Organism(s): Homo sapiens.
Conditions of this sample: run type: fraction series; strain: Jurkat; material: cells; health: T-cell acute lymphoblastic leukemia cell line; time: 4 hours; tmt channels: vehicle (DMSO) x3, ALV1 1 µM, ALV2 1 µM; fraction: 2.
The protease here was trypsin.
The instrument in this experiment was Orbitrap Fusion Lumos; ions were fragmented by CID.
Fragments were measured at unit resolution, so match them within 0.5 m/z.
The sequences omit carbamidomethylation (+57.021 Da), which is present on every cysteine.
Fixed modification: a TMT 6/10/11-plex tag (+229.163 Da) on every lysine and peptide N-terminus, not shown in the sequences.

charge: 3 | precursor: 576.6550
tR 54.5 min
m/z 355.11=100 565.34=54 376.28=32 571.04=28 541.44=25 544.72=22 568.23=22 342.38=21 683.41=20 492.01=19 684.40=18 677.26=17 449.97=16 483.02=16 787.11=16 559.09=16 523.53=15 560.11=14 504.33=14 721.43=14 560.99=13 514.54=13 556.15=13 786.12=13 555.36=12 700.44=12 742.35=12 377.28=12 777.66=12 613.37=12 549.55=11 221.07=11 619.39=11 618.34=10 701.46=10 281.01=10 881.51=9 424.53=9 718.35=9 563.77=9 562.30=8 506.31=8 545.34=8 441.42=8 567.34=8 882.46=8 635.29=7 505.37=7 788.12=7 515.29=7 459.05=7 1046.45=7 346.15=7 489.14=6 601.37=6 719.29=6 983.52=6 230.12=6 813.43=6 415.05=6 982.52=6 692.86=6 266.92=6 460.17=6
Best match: M[Oxidation]LVEYTQNQK
Probability correct: 0.35
Other contenders: QTLQ[Deamidated]SEQPLQVAR (prob. 0.10); QTLQSEQ[Deamidated]PLQVAR (prob. 0.05)
Neutral mass: 1726.943 Da
Identified fragments for the leading candidate:
  376.28 y(1)
  504.33 y(2)
  618.34 y(3)
  424.53 y(5)++
  718.35 b(4)
  881.51 b(5)
  441.42 b(5)++
  982.52 b(6)
  492.01 b(6)++
  556.15 b(7)++
  677.26 b(9)++
  601.37 y(3)-NH3
  700.44 b(4)-H2O